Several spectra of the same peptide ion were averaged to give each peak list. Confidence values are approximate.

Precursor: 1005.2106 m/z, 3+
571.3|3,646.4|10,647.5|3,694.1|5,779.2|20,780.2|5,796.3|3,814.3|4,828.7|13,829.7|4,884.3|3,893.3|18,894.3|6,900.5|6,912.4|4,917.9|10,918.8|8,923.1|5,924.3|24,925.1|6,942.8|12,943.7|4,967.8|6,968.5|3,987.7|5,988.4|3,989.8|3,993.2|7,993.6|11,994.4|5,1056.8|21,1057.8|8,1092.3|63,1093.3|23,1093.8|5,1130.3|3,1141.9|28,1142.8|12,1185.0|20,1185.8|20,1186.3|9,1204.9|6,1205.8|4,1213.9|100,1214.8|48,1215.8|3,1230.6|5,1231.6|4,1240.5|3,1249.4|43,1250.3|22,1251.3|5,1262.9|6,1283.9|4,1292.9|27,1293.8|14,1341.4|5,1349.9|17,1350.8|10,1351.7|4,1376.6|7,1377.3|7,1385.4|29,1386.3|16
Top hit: LMANSAGSVADLVEVGIRVEGLADVIMKR
ID confidence: near certain, 99%
Not ruled out: none close
Chemical formula: C129H225N37O41S2
Monoisotopic mass: 3012.6100 Da
Intensity explained: 53%
Protein: Vitellogenin-2 (VTG2, P02845)
Organism: Gallus gallus
Annotated peaks: 1213.9 is y23++; 1092.3 is y20++; 1249.4 is y24++; 1385.4 is y27++; 1141.9 is y21++; 1292.9 is y25++; 1056.8 is y19++; 1185.0 is b24++ or y22++; 779.2 is y14++; 893.3 is y16++; 1349.9 is y26++; 828.7 is y15++; 942.8 is y17++; 646.4 is y5; 1230.6 is y11; 1231.6 is y11 isotope; 571.3 is b6-NH3; 647.5 is y5 isotope

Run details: The sample analysed here came from Gallus gallus. The spectra were recorded with CID fragmentation. The fragment scans are low resolution (about ±0.5 m/z).